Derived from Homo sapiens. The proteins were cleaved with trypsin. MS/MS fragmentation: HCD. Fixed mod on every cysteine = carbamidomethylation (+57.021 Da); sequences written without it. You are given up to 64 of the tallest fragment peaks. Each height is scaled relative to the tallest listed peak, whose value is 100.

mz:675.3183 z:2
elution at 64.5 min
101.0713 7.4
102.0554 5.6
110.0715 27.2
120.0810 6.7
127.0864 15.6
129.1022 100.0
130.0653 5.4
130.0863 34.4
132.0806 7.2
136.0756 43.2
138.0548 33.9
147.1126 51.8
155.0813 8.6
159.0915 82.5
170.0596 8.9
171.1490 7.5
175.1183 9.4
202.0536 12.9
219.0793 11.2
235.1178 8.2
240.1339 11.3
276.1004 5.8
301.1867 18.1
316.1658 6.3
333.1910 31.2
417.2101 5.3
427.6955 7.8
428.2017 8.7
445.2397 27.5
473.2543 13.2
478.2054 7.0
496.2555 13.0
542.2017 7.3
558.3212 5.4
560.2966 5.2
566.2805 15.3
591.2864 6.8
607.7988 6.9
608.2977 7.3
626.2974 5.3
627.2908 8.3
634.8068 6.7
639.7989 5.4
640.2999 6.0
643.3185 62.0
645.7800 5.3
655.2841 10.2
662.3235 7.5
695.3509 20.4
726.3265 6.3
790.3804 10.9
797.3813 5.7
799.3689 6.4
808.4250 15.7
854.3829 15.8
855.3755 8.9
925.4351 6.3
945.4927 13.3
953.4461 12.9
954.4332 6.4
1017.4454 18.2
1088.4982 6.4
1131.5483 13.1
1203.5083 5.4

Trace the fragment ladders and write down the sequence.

Since the precursor at m/z 675.3183 has charge 2+, its neutral mass is 1348.622 Da.

Stepping through the y ions from the C-terminus, beginning from water plus a proton (19.018):
y1 147.1126: +128.0948 = K
y2 333.1910: +186.0784 = W
y3 496.2555: +163.0645 = Y
y5 695.3509: +199.0954 = a gap (could be A + Q, in either order)
y6 808.4250: +113.0741 = L/I
y7 945.4927: +137.0677 = H
y9 1131.5483: +186.0556 = a gap (could be A + D, or E + G, in either order)
Between the last y ion and the whole peptide (MH+): 218.08 = a gap (could be A + M(+15.99), or M + S, in either order)

b series (read from the N-terminus; start 1.007, a proton):
b2 219.0793: +218.0720 = a gap (could be A + M(+15.99), or M + S, in either order)
b3 276.1004: +57.0211 = G
b5 542.2017: +266.1013 = a gap (could be E + H, in either order)
b6 655.2841: +113.0824 = L/I
b7 726.3265: +71.0424 = A
b8 854.3829: +128.0564 = Q
b9 1017.4454: +163.0625 = Y
b10 1203.5083: +186.0629 = W
From the end of the b ladder to the whole peptide (MH+, less water): 128.11 = K

b 276.1004 plus y 945.4927 differs from the neutral mass plus two protons by 129.04 = E

That gives (218.0720 Da)GEHLAQYWK; these steps do not settle the rest. Read L as L or I.

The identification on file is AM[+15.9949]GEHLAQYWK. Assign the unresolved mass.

218.0720: AM[+15.9949], 218.073 by calculation
Whole peptide: calculated 1348.623 Da, measured 1348.622.

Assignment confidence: near certain, 99%
Fragment matches:
101.0713,imm Q
102.0554,imm E
110.0715,imm H
129.1022,y1-H2O
130.0863,y1-NH3
136.0756,imm Y
147.1126,y1
155.0813,b2-CH4SO
159.0915,imm W
219.0793,b2
276.1004,b3
316.1658,y2-NH3
333.1910,y2
427.6955,b8^2
473.2543,y7^2
478.2054,b5-CH4SO
496.2555,y3
542.2017,b5
566.2805,y9^2
591.2864,b6-CH4SO
607.7988,y10-CH4SO^2
608.2977,y10-CH4SO^2+i
627.2908,a6
639.7989,y10^2
640.2999,y10^2+i
643.3185,precursor-CH4SO^2
655.2841,b6
662.3235,b7-CH4SO
695.3509,y5
726.3265,b7
790.3804,b8-CH4SO
808.4250,y6
854.3829,b8
945.4927,y7
953.4461,b9-CH4SO
1017.4454,b9
1131.5483,y9
1203.5083,b10